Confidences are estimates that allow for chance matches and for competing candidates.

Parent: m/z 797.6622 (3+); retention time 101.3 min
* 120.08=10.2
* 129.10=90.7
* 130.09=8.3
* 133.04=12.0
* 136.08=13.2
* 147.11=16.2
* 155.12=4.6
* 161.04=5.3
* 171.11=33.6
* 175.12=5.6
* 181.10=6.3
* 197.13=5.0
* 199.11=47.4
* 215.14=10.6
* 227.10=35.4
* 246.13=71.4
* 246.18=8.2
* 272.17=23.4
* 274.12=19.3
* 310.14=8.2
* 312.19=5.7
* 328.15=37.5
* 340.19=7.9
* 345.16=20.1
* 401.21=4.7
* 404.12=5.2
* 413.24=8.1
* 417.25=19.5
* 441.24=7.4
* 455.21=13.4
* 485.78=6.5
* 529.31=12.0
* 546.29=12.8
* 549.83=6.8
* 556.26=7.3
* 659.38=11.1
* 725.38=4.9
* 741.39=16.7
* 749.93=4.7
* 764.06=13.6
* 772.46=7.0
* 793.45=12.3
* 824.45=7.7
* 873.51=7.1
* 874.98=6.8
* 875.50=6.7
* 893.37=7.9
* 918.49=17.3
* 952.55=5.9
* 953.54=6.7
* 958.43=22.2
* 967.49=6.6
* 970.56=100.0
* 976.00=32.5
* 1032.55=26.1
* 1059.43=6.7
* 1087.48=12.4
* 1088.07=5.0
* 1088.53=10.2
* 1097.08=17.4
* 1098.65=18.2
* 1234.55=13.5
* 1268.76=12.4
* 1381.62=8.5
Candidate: C(cam)IAMMC(cam)NEFFEGC(cam)PDKEPR
Conf.: 99%
PTMs: carbamidomethylation on C1, carbamidomethylation on C6 and carbamidomethylation on C13 | Monoisotopic mass: 2389.9622 Da | Error: +1.1 ppm | Intensity explained: 23% | Cleavages seen: 10 of 18 | Source protein: Protein S100-A4 (S100a4, P07091) | Species: Mus musculus | Measured neutral mass: 2389.965 Da
Peak assignments:
  175.12 y1
  272.17 y2
  401.21 y3
  529.31 y4
  741.39 y6
  1087.48 y9
  1234.55 y10
  1381.62 y11
  1059.43 y17 2+
  274.12 b2
  345.16 b3
  133.04 a1
  246.13 a2
  404.12 internal C(cam)NE
  120.08 imm F

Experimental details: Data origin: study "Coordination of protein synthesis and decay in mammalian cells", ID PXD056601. Sample species: Mus musculus. Cleaved with trypsin. The peptide ions were fragmented by HCD; the mass spectrometer was Orbitrap Exploris 480.